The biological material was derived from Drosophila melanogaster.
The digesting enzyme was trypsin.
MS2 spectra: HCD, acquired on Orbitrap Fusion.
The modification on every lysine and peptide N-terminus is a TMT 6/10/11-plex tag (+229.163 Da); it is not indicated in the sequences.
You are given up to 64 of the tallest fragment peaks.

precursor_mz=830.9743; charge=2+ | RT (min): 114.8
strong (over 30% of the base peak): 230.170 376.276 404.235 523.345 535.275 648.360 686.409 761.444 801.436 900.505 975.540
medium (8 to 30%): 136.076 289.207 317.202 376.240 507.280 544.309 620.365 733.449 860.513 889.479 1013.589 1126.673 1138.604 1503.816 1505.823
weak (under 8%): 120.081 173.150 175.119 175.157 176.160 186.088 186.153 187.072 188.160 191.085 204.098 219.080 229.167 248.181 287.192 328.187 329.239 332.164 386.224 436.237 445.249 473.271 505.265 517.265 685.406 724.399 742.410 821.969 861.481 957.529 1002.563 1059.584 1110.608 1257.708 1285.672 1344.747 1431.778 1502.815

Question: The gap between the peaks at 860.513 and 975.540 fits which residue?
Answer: Observed difference: 115.027. Matching residue: aspartate (D). Residue mass: 115.027.

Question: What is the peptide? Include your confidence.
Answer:
1. SSMLLVDYFK (0.99)

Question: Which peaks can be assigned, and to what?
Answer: y1+ +K = 376.276; y2+ +F = 523.345; y3+ +Y = 686.409; y4+ +D = 801.436; y5+ +V = 900.505; y6+ +L = 1013.589; y7+ +L = 1126.673; y8+ +M = 1257.708; y9+ +S = 1344.747; b1+ +S = 317.202; b2+ +S = 404.235; b3+ +M = 535.275; b4+ +L = 648.360; b5+ +L = 761.444; b6+ +V = 860.513; b7+ +D = 975.540; b8+ +Y = 1138.604; b9+ +F = 1285.672; b2-H2O+ = 386.224; b3-H2O+ = 517.265; b7-H2O+ = 957.529; a1+ = 289.207; a2+ = 376.240; a3+ = 507.280; a4+ = 620.365; a5+ = 733.449; a8+ = 1110.608; parent-H2O++ = 821.969; internal SM-CO = 191.085; internal SM = 219.080; internal LVD = 328.187; internal SML = 332.164; internal SMLL = 445.249; imm(F) = 120.081; imm(Y) = 136.076; tag ion = 230.170

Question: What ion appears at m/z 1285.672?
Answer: m/z 1285.672 = b9+; the first 9 residues (SSMLLVDYF), charge 1+.

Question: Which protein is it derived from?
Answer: IP20606p (CG33228-RA, B3DNG1), residues 194 to 203; number of other genes with the same peptide: 1.

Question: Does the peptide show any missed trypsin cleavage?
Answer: No missed sites.

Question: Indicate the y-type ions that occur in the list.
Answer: y1, y2, y3, y4, y5, y6, y7, y8 and y9.